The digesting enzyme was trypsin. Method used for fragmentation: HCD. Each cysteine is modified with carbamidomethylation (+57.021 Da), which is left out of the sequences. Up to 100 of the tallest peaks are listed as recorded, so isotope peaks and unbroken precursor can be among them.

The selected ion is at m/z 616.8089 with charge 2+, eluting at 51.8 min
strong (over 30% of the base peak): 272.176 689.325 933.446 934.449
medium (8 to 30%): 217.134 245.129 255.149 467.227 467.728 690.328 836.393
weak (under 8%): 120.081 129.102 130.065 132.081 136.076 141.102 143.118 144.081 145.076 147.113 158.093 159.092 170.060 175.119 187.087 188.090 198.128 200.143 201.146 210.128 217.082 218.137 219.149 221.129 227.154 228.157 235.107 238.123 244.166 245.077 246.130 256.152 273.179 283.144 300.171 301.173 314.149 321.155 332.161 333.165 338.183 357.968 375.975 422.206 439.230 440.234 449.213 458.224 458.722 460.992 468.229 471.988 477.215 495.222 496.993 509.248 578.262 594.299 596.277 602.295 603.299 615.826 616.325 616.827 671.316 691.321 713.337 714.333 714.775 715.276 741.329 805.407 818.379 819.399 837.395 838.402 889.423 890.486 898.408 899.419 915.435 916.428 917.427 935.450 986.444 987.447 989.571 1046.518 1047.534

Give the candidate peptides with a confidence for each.
1. WIPFSYTYR	0.99

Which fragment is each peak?
120.081	immonium F
136.076	immonium Y
158.093	y_1-NH3
159.092	immonium W
175.119	y_1
217.134	PF-CO internal
218.137	PF-CO internal 13C
235.107	FS internal
245.129	PF internal
246.130	PF internal 13C
272.176	a_2
273.179	a_2 13C
300.171	b_2
301.173	b_2 13C
314.149	PFS-H2O internal
321.155	y_2-NH3
332.161	PFS internal
333.165	PFS internal 13C
338.183	y_2
422.206	y_3-NH3
439.230	y_3
440.234	y_3 13C
458.224	y_7-H2O++
458.722	y_7-H2O++ 13C
467.227	y_7++
467.728	y_7++ 13C
468.229	y_7++ 13C2
495.222	PFSY internal
602.295	y_4
603.299	y_4 13C
671.316	y_5-H2O
689.325	y_5
690.328	y_5 13C
818.379	y_6-H2O
836.393	y_6
837.395	y_6 13C
838.402	y_6 13C2
915.435	y_7-H2O
916.428	y_7-NH3
917.427	y_7-NH3 13C
933.446	y_7
934.449	y_7 13C
935.450	y_7 13C2

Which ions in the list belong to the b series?
b2.